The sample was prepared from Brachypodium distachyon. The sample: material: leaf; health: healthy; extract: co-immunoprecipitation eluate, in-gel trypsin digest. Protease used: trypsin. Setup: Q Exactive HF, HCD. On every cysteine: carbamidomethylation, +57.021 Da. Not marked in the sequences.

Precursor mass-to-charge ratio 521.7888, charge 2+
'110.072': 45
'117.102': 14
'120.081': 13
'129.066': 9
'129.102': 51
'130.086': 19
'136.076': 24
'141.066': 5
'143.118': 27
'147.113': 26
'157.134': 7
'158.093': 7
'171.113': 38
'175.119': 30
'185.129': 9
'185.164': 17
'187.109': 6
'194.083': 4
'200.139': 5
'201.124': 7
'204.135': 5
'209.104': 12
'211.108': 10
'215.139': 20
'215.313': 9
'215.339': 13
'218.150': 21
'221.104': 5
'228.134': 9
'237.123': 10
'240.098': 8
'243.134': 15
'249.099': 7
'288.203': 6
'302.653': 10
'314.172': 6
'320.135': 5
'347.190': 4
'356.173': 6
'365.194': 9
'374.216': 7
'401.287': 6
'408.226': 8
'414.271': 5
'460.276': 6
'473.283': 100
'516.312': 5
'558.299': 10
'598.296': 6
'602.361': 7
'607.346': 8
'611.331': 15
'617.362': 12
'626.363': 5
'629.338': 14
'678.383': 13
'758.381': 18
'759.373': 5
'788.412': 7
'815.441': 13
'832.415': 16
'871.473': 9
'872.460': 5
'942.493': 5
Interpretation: VQHAFLEAK
Posterior probability: 0.99
Monoisotopic mass: 1041.5607 Da | Error: +2.2 ppm | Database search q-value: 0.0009 | Protein match: FAD-binding FR-type domain-containing protein (LOC100838388, I1HJ25) | Protein positions: 241-249 | Species: Brachypodium distachyon | Observed mass: 1041.563 Da
Fragment assignments:
| m/z | ion |
|---|---|
| 110.072 | immonium H |
| 120.081 | immonium F |
| 129.102 | y1-H2O |
| 130.086 | y1-NH3 |
| 147.113 | y1 |
| 200.139 | a2 |
| 201.124 | y2-NH3 |
| 211.108 | b2-NH3 |
| 218.150 | y2 |
| 228.134 | b2 |
| 314.172 | internal LEA |
| 347.190 | y3 |
| 356.173 | internal HAF |
| 365.194 | b3 |
| 408.226 | y7(2+) |
| 460.276 | y4 |
| 607.346 | y5 |
| 678.383 | y6 |
| 815.441 | y7 |